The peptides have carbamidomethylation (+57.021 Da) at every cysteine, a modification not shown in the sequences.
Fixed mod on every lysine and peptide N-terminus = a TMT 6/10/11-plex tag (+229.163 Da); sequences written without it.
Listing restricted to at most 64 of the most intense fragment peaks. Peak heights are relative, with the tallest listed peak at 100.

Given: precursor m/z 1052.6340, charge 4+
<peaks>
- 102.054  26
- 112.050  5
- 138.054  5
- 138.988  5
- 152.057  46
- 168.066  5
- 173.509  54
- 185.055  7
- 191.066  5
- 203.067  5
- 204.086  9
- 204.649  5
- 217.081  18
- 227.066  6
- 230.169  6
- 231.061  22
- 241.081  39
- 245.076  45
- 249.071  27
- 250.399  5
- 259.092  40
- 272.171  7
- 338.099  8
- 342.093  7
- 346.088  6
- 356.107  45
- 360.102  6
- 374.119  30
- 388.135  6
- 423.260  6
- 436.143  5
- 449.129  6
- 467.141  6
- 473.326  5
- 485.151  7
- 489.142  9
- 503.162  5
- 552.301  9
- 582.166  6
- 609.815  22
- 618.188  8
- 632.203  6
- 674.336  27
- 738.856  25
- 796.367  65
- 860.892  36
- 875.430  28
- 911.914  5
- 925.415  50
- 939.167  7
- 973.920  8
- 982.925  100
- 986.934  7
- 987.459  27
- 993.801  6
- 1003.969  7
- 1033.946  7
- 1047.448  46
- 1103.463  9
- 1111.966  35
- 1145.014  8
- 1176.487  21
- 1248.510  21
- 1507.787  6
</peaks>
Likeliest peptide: KEEEEDEEDEEDEEEEEDEEDEDEEEDDDD
ID confidence: 90%
Other contenders: -
Chemical formula: C157[13C]8H237N33[15N]2O93
Bonds covered: 13 of 29
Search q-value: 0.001
Cleavage: one end was not made by the enzyme
Stretches of unproven order: K1-E3, E16-D28
Matched peaks:
982.925 → b12++
796.367 → b9++
925.415 → b11++
1047.448 → b13++
356.107 → int EED-H2O
245.076 → int ED
259.092 → int EE
241.081 → int EE-H2O
860.892 → b10++
1111.966 → b14++
374.119 → int EED
249.071 → y2
674.336 → b7++
102.054 → immonium E
738.856 → b8++
609.815 → b6++
231.061 → y2-H2O
1176.487 → b15++
217.081 → int ED-CO
1103.463 → b14-NH3++
489.142 → int DEED
552.301 → b5++
973.920 → b12-H2O++
342.093 → int DED-H2O
423.260 → b3++
227.066 → int ED-H2O
360.102 → int DED
346.088 → y3-H2O
388.135 → int EEE
230.169 → tag ion
503.162 → int EEED

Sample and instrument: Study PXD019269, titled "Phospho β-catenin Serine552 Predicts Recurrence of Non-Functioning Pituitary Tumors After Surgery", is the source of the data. The biological source of the sample is Homo sapiens. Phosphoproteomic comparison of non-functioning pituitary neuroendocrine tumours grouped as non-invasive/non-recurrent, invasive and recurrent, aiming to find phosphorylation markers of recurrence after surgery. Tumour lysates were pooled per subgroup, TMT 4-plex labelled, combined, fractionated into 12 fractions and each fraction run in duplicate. Conditions of this sample: material: pituitary tumour tissue; clinical group: non-functioning pituitary tumour; extract: TiO2 phosphopeptide enrichment; tmt channels: non-invasive/non-recurrent (126), invasive (127, 129), recurrent (130); fraction: bRPLC fraction 3. Cleaved with trypsin. Acquisition: HCD on LTQ Orbitrap.